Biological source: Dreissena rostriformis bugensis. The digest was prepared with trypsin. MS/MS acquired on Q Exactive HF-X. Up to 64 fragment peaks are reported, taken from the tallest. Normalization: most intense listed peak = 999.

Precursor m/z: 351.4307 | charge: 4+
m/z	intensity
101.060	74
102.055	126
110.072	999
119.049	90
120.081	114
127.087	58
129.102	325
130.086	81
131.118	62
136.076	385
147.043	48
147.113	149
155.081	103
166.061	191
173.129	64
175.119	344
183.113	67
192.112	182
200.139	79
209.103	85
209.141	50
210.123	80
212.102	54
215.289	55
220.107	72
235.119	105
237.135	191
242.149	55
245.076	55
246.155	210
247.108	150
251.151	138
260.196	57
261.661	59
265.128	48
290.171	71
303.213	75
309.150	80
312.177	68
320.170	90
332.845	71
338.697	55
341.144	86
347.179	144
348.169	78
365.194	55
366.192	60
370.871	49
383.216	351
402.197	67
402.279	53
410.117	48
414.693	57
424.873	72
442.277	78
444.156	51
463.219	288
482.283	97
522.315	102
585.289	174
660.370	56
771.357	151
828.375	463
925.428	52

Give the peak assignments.
- y1, 175.119
- y2, 246.155
- y3, 383.216
- y3^2+, 192.112
- y4, 482.283
- y5, 585.289
- y7, 771.357
- y8, 828.375
- y8^2+, 414.693
- y9, 925.428
- y9^2+, 463.219
- y9^3+, 309.150
- b2, 242.149
- y3-NH3, 366.192
- int PG-CO, 127.087
- int PG, 155.081
- int HA, 209.103
- int VH-CO, 209.141
- int PGG, 212.102
- int HP, 235.119
- int VH, 237.135
- int PGGE, 341.144
- int QVH, 365.194
- int PGGEC, 444.156
- immonium E, 102.055
- immonium H, 110.072

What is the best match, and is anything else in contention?
#1 IQVHPGGECVHAR | 99%

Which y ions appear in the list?
y1, y2, y3, y4, y5, y7, y8 and y9.